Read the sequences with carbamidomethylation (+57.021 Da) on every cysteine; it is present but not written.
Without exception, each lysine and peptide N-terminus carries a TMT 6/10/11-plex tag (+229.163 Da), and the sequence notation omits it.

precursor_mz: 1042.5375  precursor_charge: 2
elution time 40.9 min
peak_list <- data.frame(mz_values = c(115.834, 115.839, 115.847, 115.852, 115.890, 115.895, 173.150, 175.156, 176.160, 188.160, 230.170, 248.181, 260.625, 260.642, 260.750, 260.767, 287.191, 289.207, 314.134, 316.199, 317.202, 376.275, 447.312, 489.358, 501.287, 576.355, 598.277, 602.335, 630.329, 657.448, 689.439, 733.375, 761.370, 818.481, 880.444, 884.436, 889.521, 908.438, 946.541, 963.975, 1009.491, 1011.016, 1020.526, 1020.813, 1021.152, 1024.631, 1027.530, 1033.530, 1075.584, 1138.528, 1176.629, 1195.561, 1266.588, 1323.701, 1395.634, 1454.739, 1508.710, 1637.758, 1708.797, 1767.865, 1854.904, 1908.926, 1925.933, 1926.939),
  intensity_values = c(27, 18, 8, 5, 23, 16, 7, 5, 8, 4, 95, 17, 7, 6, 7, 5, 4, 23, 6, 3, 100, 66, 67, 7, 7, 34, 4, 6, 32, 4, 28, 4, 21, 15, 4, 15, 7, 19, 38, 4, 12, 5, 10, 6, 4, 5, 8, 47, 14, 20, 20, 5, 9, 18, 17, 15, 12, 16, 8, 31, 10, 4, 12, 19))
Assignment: SPSEMFTEGAEIEAK
ID confidence: near certain, 99%
Other possibilities: none close
Elemental formula: C85[13C]8H148N18[15N]2O31S | Calculated mass: 2083.0549 Da | Backbone bonds with an ion: 13 of 14 | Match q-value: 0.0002 | Organism: Oceanidesulfovibrio marinus | Observed mass: 2083.060 Da
What each peak is: 376.28 = y(1), 447.31 = y(2), 576.36 = y(3), 689.44 = y(4), 818.48 = y(5), 889.52 = y(6), 946.54 = y(7), 1075.58 = y(8), 1176.63 = y(9), 1323.70 = y(10), 1454.74 = y(11), 1767.87 = y(14), 884.44 = y(14)(2+), 317.20 = b(1), 501.29 = b(3), 630.33 = b(4), 761.37 = b(5), 908.44 = b(6), 1009.49 = b(7), 1138.53 = b(8), 1266.59 = b(10), 1395.63 = b(11), 1508.71 = b(12), 1637.76 = b(13), 1708.80 = b(14), 289.21 = a(1), 602.34 = a(4), 733.38 = a(5), 880.44 = a(6), 1033.53 = precursor-H2O(2+), 314.13 = internal-PSE, 230.17 = whole tag

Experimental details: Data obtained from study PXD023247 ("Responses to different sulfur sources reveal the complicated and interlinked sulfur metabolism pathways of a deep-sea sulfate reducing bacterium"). The sample was prepared from Oceanidesulfovibrio marinus. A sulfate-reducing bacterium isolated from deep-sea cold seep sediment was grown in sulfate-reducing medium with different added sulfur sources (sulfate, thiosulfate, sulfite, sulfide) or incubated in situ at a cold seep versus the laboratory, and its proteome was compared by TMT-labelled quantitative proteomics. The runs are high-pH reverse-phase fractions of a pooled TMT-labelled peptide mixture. Conditions of this sample: run type: fraction series; strain: CS1; material: cells. Enzymatic digestion was performed using trypsin. Fragment spectra were generated by HCD and measured on Q Exactive Plus.